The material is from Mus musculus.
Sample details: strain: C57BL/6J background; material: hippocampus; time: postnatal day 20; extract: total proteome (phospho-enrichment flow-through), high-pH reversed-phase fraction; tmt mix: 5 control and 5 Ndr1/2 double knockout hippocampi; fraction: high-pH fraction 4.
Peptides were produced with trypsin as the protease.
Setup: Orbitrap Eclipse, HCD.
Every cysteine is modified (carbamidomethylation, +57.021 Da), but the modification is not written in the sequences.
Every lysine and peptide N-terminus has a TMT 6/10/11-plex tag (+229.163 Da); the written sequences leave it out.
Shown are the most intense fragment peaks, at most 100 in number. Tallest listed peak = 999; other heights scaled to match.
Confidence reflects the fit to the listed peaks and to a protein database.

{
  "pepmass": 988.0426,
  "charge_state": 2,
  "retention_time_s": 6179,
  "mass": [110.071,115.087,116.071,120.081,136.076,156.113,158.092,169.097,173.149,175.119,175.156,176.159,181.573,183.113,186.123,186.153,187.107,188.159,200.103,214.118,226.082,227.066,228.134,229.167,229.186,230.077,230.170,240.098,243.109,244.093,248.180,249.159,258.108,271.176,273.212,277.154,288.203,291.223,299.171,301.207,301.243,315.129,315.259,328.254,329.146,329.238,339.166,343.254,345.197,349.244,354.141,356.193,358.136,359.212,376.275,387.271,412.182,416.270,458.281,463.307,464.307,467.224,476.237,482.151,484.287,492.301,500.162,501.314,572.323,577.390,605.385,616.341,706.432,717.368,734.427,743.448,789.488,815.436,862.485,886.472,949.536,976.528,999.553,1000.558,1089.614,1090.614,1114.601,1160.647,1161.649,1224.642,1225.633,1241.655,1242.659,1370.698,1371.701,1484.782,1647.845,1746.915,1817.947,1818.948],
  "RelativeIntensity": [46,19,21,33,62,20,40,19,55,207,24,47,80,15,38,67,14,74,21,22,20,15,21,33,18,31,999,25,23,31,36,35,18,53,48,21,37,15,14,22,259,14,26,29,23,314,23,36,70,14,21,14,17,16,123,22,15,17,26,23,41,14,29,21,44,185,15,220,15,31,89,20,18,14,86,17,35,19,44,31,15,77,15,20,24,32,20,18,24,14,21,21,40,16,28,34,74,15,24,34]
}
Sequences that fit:
#1 VYLEQNLAAQDNVLR | 0.99
Molecular formula: C84[13C]4H144N23[15N]O27 | Monoisotopic mass: 1974.0737 Da | Mass error: -1.6 ppm | Matched intensity: 62% | Bond coverage: 13 of 14 | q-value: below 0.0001 | Protein: Tyrosine-protein phosphatase non-receptor type 23 (Ptpn23, Q6PB44) | Position in protein: 616-630 | Species: Mus musculus | Precursor neutral mass: 1974.071 Da | Stretches of unproven order: A9-Q10
Peak annotations: 136.076 imm. Y | 158.092 y1-NH3 | 175.119 y1 | 230.170 cleaved tag | 271.176 y2-NH3 | 288.203 y2 | 299.171 int. NLA | 301.243 a1 | 315.129 int. AQD | 329.146 int. DNV | 329.238 b1 | 356.193 int. QNL | 358.136 int. QDN | 387.271 y3 | 464.307 a2 | 484.287 y4-NH3 | 492.301 b2 | 501.314 y4 | 577.390 a3 | 605.385 b3 | 616.341 y5 | 706.432 a4 | 734.427 b4 | 815.436 y7 | 862.485 b5 | 886.472 y8 | 976.528 b6 | 999.553 y9 | 1089.614 b7 | 1090.614 b7 M+1 | 1160.647 b8 | 1161.649 b8 M+1 | 1224.642 y11-NH3 | 1241.655 y11 | 1370.698 y12